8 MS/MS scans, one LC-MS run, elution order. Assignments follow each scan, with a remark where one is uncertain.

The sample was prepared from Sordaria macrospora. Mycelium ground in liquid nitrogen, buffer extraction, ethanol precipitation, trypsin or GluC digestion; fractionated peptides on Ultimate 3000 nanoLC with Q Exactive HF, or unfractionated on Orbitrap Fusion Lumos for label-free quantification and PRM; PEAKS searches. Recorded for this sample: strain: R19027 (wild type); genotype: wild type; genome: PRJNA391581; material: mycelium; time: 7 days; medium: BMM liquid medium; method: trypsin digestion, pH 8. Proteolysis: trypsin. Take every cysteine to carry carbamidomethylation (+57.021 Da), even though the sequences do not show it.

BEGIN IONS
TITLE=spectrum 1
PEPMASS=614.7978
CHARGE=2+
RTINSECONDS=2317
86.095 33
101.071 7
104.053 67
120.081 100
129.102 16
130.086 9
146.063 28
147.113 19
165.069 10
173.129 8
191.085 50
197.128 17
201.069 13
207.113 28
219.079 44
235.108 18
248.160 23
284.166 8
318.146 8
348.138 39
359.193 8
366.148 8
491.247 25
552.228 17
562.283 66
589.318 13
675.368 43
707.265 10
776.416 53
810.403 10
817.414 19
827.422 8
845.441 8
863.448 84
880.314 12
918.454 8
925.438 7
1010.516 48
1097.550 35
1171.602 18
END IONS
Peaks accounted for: y1 +K at 147.113; y2 +T at 248.160; y4 +NE at 491.247; y5 +A at 562.283; y6 +I at 675.368; y7 +T at 776.416; y8 +S at 863.448; y9 +F at 1010.516; y10 +S at 1097.550; b2 +MS at 219.079; b3 +F at 366.148; y1-18 at 129.102; y1-17 at 130.086; y3-18 at 359.193; y8-18 at 845.441; b2-18 at 201.069; b3-18 at 348.138; a2 at 191.085; int SF-28 at 207.113; int SF at 235.108; imm. L/I at 86.095; imm. M at 104.053; imm. F at 120.081
Call: MSFSTIANETK, almost certain, 99%
Mass error: +0.4 ppm
Matched intensity: 80%
Bonds covered: 9 of 10
Source protein: PCI domain-containing protein (SMACR_03510, A0A8S8ZHX5)
Specificity: one end was not made by the enzyme
Stretches of unproven order: N8-E9

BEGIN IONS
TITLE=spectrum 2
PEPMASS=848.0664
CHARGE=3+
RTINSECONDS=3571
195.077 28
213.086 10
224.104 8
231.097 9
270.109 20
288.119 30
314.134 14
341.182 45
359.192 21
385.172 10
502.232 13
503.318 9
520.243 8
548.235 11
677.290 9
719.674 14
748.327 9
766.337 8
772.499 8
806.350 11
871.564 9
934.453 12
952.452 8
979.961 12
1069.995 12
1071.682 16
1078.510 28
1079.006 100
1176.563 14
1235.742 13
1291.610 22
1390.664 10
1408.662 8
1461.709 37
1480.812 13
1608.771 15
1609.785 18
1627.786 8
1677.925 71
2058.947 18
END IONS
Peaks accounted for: none made
Call: none found

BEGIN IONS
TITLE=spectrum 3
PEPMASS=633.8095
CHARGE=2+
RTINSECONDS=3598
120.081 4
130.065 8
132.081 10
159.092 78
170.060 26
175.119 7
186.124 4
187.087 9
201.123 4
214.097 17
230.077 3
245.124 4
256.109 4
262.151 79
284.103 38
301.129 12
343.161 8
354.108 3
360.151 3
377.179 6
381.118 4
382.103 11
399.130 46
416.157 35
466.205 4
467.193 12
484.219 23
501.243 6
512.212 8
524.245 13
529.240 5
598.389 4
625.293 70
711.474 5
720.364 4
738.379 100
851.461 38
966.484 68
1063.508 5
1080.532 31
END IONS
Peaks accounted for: y1 +R at 175.119; y2 +S at 262.151; y3 +D at 377.179; y4 +F at 524.245; y5 +T at 625.293; y6 +I at 738.379; y7 +I at 851.461; y8 +D at 966.484; y9 +N at 1080.532; b2 +WN at 301.129; b3 +D at 416.157; b4 +I at 529.240; y2-17 at 245.124; y3-17 at 360.151; y6-18 at 720.364; y9-17 at 1063.508; b2-17 at 284.103; b3-17 at 399.130; b4-17 at 512.212; a4 at 501.243; int ND at 230.077; int NDI at 343.161; imm. F at 120.081; imm. W at 159.092
Call: WNDIITFDSR, almost certain, 99%
Mass error: +0.3 ppm
Matched intensity: 82%
Bonds covered: 9 of 9
Source protein: Peroxisomal hydratase-dehydrogenase-epimerase (SMACR_09269, A0A8S8ZHD1)
Specificity: one end was not made by the enzyme
Stretches of unproven order: none

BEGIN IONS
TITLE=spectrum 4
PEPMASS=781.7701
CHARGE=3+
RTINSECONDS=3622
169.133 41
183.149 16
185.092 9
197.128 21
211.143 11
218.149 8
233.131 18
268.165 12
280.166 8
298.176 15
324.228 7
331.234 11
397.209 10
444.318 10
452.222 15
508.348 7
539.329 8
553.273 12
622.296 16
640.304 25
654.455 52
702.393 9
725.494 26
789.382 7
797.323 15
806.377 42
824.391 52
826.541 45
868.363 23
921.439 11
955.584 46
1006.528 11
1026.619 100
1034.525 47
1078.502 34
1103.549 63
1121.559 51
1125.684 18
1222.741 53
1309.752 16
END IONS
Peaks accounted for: y2 +AK at 218.149; y3 +L at 331.234; y4 +I at 444.318; y6 +PI at 654.455; y7 +A at 725.494; y8 +T at 826.541; y9 +E at 955.584; y10 +A at 1026.619; y11 +V at 1125.684; y12 +P at 1222.741; b5 at 452.222; b6 +T at 553.273; b7 +S at 640.304; b9 +PS at 824.391; b10 +P at 921.439; b11 +I at 1034.525; b12 +S at 1121.559; b7-18 at 622.296; b9-18 at 806.377; b12-18 at 1103.549; a11 at 1006.528; int PV-28 at 169.133; int PI-28 at 183.149; int SP at 185.092; int PV at 197.128; int PI at 211.143; int PVA at 268.165; int SPI-18 at 280.166; int SPI at 298.176; int PII at 324.228; int PVAE at 397.209; int PIILA at 508.348
Call: ATAAHTSPSPISPVAETAPIILAK, almost certain, 99%
Mass error: +1.7 ppm
Matched intensity: 87%
Bonds covered: 16 of 23
Source protein: glucosamine-6-phosphate deaminase (SMACR_03835, A0A8S8ZHP8)
Stretches of unproven order: A1-H5, P8-S9, P19-I20, A23-K24

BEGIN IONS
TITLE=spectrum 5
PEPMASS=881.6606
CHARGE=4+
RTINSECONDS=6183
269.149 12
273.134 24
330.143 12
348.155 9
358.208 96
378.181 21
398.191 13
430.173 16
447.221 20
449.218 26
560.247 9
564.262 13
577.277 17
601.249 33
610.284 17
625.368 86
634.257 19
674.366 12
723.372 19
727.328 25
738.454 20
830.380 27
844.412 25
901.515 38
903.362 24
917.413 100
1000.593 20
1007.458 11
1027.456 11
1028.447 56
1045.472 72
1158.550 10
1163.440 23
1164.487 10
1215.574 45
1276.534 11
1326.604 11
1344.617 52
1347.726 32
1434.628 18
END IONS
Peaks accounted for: y3 +CAK at 378.181; y4 +A at 449.218; y5 +Q at 577.277; y8 +N[Ammonia-loss]GV at 830.380; y9 +S at 917.413; y10 +Q at 1045.472; y11 +I at 1158.550; y12 +G at 1215.574; y13 +E at 1344.617; y16^2 +ETI at 844.412; b3 +NWE at 430.173; b5 +GF at 634.257; b8 +GPD at 903.362; b13 at 1434.628; y5-17 at 560.247; y10-18 at 1027.456; y10-17 at 1028.447; y13-18 at 1326.604; a2 at 273.134
Call: NWEGFGPDPYLTGIAMSETIEGIQSN[Ammonia-loss]GVQACAK, less likely, 35%

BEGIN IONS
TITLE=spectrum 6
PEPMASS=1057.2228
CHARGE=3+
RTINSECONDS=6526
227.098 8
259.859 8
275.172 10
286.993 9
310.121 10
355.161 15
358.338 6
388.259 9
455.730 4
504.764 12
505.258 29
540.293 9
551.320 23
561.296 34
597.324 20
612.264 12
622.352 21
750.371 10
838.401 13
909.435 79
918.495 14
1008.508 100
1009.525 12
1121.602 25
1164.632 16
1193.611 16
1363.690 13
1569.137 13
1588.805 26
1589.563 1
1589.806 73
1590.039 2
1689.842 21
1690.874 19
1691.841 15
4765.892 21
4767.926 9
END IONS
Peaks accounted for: y2 +QK at 275.172; y3 +I at 388.259; y4 +Y at 551.320; y5 +A at 622.352; y14 at 1588.805; y15 +T at 1689.842; b9 at 838.401; b10 +A at 909.435; b11 +V at 1008.508; b11^2 at 504.764; b12 +L at 1121.602; b12^2 at 561.296; int PEQ at 355.161; int PEQAAD at 612.264; y14 13C at 1589.806
Call: VHGDSGLTAAVLASTVTPEQAADELLAYIQK as its M+1 isotope, highly likely, 85%
Matched intensity: 64%
Bonds covered: 10 of 30
Source protein: Exonuclease domain-containing protein (SMACR_04220, A0A8S8ZS79)
Stretches of unproven order: V1-A9, A13-V16, P18-L26, Q30-K31

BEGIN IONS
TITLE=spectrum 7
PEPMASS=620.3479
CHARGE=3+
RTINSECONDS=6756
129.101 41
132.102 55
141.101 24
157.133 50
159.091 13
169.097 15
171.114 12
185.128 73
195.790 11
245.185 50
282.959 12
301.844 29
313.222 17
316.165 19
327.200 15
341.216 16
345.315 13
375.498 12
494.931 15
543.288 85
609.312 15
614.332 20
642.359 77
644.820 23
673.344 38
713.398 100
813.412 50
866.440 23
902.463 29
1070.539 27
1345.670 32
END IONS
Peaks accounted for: y1 +L at 132.102; y2 +L at 245.185; b2 +LA at 185.128; b4 +GV at 341.216; b8 at 673.344; b11 +ASA at 902.463; b13 +PA at 1070.539; b16 +FAG at 1345.670; b10-18 at 813.412; a2 at 157.133; a4 at 313.222; p-18^3 at 614.332; int AP-28 at 141.101; int AP at 169.097; int VA at 171.114; int PAF at 316.165; int AGVV at 327.200; int PAFAGV at 543.288
Call: LAGVSGTSASAPAFAGVVALL, highly likely, 90%
Mass error: +1.0 ppm
Matched intensity: 62%
Bonds covered: 8 of 20
Source protein: tripeptidyl-peptidase II (SMACR_08129, A0A8S8ZGP7)
Specificity: one end was not made by the enzyme
Stretches of unproven order: L1-A2, G3-V4, S5-S8, A9-A11, P12-A13, F14-G16, V17-A19

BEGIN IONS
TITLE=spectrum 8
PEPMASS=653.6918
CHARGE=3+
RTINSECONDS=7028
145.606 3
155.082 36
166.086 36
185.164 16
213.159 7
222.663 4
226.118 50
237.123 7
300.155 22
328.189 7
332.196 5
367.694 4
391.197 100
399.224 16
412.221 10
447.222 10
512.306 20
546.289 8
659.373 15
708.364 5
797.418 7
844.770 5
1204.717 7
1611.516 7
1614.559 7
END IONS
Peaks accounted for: y1 +F at 166.086; y2 +A at 237.123; y4 +PG at 391.197; b2 +VL at 213.159; b3 +D at 328.189; b4 +A at 399.224; b5 +L at 512.306; b6 +F at 659.373; a2 at 185.164; int PG at 155.082; int PGA at 226.118; int LDA at 300.155; int ALF at 332.196; int PSVQ at 412.221; int DALF at 447.222
Call: VLDALFPSVQGGTVAIPGAF, highly likely, 90%
Mass error: +1.2 ppm
Matched intensity: 86%
Bonds covered: 8 of 19
Source protein: V-type proton ATPase catalytic subunit A (SMACR_07533, A0A8S8ZUJ3)
Specificity: one end was not made by the enzyme
Stretches of unproven order: V1-L2, P7-I16, P17-G18